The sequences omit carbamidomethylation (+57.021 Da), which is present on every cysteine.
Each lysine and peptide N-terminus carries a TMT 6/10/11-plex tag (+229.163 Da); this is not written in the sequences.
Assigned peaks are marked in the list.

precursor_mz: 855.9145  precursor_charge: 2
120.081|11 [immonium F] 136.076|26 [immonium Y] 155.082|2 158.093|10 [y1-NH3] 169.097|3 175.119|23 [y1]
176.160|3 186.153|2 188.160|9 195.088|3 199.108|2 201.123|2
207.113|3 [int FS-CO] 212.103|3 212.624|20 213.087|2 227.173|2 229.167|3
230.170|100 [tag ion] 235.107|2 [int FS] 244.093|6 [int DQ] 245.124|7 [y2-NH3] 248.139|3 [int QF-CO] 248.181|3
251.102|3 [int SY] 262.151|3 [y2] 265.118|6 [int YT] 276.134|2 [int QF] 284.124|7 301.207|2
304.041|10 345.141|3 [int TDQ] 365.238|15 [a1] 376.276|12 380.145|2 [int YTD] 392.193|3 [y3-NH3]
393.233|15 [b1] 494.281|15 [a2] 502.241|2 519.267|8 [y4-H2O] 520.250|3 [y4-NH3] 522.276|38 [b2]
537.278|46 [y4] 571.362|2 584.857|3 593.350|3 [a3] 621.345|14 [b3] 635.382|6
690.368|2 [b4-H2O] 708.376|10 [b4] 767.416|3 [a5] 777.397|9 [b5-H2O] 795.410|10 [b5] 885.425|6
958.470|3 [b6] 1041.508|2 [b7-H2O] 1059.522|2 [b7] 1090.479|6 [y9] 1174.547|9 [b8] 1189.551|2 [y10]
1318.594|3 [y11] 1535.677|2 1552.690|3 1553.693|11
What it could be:
* YEVSSYTDQFSR	0.99
PTMs: only the fixed ones
Calculated mass: 1709.8100 Da
Precursor mass error: +2.6 ppm
Bond coverage: 10 of 11
Protein match: Tight junction protein 1 (Tjp1, P39447)
Protein's organism: Mus musculus

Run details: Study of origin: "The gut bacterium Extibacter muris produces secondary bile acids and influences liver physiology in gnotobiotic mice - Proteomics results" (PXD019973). Sample source (organism): Mus musculus. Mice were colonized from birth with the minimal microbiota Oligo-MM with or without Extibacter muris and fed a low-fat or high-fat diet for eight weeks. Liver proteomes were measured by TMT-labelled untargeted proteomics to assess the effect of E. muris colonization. Sample details: material: liver. Enzyme used for proteolysis: trypsin. Instrument | Q Exactive HF.